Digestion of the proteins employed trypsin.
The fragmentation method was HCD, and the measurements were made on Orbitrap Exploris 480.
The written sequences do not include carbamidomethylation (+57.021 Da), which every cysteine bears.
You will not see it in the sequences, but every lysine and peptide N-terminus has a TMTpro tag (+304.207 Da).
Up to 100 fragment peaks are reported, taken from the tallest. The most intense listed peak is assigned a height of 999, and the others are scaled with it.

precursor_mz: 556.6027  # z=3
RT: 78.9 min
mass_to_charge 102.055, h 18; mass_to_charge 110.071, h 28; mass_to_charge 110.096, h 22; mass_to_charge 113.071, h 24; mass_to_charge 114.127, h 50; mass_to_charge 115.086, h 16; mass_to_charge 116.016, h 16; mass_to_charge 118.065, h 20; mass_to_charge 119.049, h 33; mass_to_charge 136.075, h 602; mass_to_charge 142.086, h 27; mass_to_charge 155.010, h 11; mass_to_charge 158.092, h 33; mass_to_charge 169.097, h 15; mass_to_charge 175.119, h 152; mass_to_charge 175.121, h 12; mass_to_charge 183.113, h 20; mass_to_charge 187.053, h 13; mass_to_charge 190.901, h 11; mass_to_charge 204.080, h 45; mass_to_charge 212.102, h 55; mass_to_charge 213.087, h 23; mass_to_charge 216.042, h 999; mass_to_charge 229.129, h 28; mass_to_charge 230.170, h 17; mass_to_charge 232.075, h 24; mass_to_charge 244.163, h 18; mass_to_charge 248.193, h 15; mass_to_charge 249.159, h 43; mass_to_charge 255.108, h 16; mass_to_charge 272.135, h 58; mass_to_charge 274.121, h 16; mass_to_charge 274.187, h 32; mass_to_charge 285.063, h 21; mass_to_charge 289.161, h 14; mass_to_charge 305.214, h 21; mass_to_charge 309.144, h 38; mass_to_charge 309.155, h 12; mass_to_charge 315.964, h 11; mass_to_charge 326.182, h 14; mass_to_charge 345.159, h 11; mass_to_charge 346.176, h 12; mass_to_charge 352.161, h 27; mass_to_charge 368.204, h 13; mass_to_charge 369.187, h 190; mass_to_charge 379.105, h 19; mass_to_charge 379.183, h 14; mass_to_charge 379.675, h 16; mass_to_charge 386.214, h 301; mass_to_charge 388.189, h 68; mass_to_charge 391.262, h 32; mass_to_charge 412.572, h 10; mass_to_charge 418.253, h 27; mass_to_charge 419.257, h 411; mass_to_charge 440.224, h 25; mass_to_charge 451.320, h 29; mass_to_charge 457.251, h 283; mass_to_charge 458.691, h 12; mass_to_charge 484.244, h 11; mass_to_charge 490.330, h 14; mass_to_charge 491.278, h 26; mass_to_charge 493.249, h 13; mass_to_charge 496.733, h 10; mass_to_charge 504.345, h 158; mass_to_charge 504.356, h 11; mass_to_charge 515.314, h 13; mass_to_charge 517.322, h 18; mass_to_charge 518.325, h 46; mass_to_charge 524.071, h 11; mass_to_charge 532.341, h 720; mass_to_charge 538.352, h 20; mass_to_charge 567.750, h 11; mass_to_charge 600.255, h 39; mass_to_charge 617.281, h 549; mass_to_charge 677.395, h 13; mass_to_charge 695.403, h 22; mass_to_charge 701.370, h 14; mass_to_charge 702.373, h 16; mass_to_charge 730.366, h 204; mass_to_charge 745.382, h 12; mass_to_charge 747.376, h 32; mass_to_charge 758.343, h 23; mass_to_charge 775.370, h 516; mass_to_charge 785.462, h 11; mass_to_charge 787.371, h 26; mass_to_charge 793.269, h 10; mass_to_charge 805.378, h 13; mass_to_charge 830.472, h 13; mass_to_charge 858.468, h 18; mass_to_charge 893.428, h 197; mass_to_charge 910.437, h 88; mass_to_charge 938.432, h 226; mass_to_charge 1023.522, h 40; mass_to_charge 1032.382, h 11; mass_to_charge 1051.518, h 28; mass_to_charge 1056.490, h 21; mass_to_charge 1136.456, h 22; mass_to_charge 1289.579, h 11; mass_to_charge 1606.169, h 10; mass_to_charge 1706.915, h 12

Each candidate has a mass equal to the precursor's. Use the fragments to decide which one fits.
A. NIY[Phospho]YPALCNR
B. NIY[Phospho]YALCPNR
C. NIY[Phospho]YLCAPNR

It is C, NIY[Phospho]YLCAPNR.

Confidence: secure, 99%
Fragment matches:
| m/z | ion |
|---|---|
| 175.12 | y1 |
| 289.16 | y2 |
| 386.21 | y3 |
| 457.25 | y4 |
| 229.13 | y4^2+ |
| 617.28 | y5 |
| 309.14 | y5^2+ |
| 730.37 | y6 |
| 893.43 | y7 |
| 1136.46 | y8 |
| 419.26 | b1 |
| 532.34 | b2 |
| 775.37 | b3 |
| 938.43 | b4 |
| 1051.52 | b5 |
| 158.09 | y1-17 |
| 272.14 | y2-17 |
| 368.20 | y3-18 |
| 369.19 | y3-17 |
| 440.22 | y4-17 |
| 600.26 | y5-17 |
| 515.31 | b2-17 |
| 758.34 | b3-17 |
| 391.26 | a1 |
| 504.35 | a2 |
| 747.38 | a3 |
| 910.44 | a4 |
| 1023.52 | a5 |
| 169.10 | internal-AP |
| 204.08 | internal-CA-28 |
| 212.10 | internal-PN |
| 232.08 | internal-CA |
| 274.12 | internal-LC |
| 345.16 | internal-LCA |
| 136.08 | Y immonium |
| 216.04 | Y(ph) immonium |
| 305.21 | cleaved tag |